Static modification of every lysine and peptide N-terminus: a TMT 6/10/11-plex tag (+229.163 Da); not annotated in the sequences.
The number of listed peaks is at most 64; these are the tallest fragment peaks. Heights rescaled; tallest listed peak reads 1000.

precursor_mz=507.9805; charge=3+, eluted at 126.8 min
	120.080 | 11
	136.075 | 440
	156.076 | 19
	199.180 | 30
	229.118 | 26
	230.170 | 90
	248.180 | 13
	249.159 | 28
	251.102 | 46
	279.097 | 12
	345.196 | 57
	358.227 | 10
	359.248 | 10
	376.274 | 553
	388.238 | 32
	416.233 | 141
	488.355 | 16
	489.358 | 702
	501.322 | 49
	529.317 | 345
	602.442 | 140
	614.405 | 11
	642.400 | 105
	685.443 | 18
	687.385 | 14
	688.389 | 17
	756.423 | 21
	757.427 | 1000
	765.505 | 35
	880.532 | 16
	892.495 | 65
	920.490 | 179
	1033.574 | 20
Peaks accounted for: 376.27 [y1 +K] | 489.36 [y2 +I] | 602.44 [y3 +L] | 765.51 [y4 +Y] | 880.53 [y5 +D] | 345.20 [b1 +D] | 416.23 [b2 +A] | 529.32 [b3 +L] | 642.40 [b4 +L] | 757.43 [b5 +D] | 920.49 [b6 +Y] | 1033.57 [b7 +L] | 359.25 [y1-NH3] | 388.24 [a2] | 501.32 [a3] | 614.41 [a4] | 892.50 [a6] | 229.12 [internal LD] | 251.10 [internal DY-CO] | 279.10 [internal DY] | 136.08 [Imm-Y] | 230.17 [cleaved tag]
Suggested sequence: DALLDYLIK
Est. probability: 99%
Could also be: none in contention
Elemental formula: C66[13C]8H122N12[15N]2O19 | Calculated monoisotopic mass: 1520.9220 Da | Bonds covered: 8 of 8 | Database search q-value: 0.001 | Observed mass: 1520.920 Da | Residues whose order the peaks leave open: none

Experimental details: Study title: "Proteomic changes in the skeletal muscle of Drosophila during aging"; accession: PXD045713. This one is from Drosophila melanogaster. Protease used: trypsin. Instrument: Orbitrap Fusion (fragmentation by HCD).